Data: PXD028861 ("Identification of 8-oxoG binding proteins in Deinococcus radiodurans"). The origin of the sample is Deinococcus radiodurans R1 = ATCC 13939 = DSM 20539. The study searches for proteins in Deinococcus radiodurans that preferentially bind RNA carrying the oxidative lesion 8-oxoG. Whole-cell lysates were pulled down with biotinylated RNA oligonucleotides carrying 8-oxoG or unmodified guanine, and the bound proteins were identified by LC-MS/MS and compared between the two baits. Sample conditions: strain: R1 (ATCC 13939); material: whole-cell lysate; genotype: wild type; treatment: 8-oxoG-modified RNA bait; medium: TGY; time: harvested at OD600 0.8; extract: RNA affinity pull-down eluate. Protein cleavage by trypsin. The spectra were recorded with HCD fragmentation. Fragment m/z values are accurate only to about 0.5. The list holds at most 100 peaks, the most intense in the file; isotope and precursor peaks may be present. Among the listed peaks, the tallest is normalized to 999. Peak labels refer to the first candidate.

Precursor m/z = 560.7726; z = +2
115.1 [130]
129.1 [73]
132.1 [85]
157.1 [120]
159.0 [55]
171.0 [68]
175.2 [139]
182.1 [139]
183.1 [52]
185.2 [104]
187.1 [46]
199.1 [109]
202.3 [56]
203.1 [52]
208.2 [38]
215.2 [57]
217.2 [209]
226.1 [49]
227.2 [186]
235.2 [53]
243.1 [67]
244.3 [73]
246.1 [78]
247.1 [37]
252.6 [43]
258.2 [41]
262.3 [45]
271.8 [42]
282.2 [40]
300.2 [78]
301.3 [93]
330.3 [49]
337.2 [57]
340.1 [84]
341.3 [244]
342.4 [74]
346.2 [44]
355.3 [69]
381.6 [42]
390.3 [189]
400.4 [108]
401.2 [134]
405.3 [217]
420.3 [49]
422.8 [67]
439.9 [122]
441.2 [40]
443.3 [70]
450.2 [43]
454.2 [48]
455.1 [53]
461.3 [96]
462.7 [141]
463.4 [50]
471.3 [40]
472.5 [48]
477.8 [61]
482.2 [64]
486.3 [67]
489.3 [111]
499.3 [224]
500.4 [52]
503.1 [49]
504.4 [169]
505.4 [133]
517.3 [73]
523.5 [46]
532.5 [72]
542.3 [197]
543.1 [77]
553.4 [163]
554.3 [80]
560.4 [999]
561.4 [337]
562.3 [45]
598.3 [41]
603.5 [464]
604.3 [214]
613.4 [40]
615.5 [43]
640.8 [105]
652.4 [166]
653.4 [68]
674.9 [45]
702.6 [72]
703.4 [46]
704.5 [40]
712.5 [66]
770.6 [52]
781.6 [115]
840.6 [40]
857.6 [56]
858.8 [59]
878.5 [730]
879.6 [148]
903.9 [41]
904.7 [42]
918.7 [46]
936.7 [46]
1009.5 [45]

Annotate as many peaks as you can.
175.2,y1 +R
390.3,y4 +GSA
553.4,y5 +Y
652.4,y6 +V
781.6,y7 +E
878.5,y8 +P
439.9,y8²⁺
532.5,y10²⁺ +GQ
115.1,b2 +GG
243.1,b3 +Q
340.1,b4 +P
157.1,y1-H2O
215.2,a3
554.3,y5+i
653.4,y6+i
879.6,y8+i

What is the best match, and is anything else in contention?
GGQPEVYGSAR
Confidence in the match: very high, 99%

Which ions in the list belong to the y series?
y1, y4, y5, y6, y7, y8 and y10.

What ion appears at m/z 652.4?
m/z 652.4 corresponds to y6, i.e. the last 6 residues (VYGSAR), charge 1+.